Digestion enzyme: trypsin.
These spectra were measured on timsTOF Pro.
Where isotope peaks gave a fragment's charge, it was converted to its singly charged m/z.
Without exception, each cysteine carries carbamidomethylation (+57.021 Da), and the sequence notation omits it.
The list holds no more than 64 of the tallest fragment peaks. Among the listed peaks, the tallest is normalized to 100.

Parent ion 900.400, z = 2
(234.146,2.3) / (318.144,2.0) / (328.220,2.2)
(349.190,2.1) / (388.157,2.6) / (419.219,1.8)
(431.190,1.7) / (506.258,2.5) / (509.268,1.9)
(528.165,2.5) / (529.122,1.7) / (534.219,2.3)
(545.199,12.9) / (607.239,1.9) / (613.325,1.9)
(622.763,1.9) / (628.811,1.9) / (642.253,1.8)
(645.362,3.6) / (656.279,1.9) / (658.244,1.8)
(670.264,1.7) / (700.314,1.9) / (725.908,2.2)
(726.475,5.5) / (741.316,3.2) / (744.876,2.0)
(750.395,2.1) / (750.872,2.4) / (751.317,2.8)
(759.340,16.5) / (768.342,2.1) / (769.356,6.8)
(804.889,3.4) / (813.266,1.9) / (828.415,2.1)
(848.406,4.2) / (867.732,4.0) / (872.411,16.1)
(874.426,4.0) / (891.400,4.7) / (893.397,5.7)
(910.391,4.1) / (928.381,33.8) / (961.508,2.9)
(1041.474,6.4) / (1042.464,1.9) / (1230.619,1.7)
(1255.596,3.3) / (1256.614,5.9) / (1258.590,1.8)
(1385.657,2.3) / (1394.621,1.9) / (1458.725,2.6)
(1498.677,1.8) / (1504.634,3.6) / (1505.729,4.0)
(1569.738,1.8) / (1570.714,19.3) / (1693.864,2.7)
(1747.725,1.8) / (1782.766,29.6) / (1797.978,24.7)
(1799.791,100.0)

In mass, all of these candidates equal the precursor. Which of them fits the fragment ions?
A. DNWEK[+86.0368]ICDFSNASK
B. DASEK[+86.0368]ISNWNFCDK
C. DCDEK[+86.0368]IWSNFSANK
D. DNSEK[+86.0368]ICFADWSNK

Answer: A

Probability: 90%
Interpreted peaks:
y2+ 234.15
a3+ 388.16
y4+ 419.22
y5+ 506.26
b4-NH3+ 528.17
b4+ 545.20
b5-H2O+ 741.32
y7-NH3+ 751.32
b5+ 759.34
y7+ 768.34
b6+ 872.41
p-H2O++ 891.40
y8+ 928.38
y9+ 1041.47
y10+ 1255.60
y12+ 1570.71
p+ 1799.79